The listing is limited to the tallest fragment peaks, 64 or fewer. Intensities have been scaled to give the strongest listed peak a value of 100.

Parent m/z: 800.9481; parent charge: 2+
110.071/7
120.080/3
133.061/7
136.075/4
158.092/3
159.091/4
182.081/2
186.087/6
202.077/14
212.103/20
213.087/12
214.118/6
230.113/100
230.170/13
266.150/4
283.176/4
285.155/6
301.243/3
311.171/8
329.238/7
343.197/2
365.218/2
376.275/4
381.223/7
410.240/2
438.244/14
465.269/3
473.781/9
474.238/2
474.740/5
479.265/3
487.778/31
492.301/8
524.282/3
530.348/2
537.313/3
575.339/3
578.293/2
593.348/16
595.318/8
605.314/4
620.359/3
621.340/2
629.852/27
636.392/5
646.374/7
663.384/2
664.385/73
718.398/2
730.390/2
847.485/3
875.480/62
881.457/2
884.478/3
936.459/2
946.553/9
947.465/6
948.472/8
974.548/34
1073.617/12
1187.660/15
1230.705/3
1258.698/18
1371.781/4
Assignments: y1 +N 133.061 | y2 +P 230.113 | y3 +I 343.197 | b1 +[TMT6plex]-V 329.238 | b2 +Y 492.301 | b3 +T 593.348 | b4 +A 664.385 | b6 +PN 875.480 | b7 +V 974.548 | b8 +V 1073.617 | b9 +N 1187.660 | b10 +A 1258.698 | b11 +I 1371.781 | y2-H2O 212.103 | y2-NH3 213.087 | b3-H2O 575.339 | b4-H2O 646.374 | a1 301.243 | a4 636.392 | a6 847.485 | a7 946.553 | a10 1230.705 | internal-NA-CO 158.092 | internal-NA 186.087 | internal-NV 214.118 | internal-VNA 285.155 | internal-PNV 311.171 | internal-PNVV 410.240 | internal-PNVVN 524.282 | internal-PNVVNA 595.318 | immonium Y 136.075 | cleaved tag 230.170
Best candidate: [TMT6plex]-VYTAPNVVNAIPN
Estimated probability: 0.99
Elemental formula: C70[13C]4H118N17[15N]O21
Monoisotopic mass: 1599.8823 Da
Precursor error: -0.4 ppm
Share of listed intensity explained: 72%
Cleavages seen: 11 of 12
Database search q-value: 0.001
Observed mass: 1599.882 Da
Cleavage: one end was not made by the enzyme
Order not shown by the fragments: P5-N6

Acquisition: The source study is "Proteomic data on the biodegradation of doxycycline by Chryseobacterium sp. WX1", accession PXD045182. Organism(s): Chryseobacterium sp. P567. Recorded for this sample: strain: WX1; material: cells; time: 24 h; medium: doxycycline degradation medium. Digested with trypsin. Spectra from Orbitrap Exploris 480, fragmentation method HCD.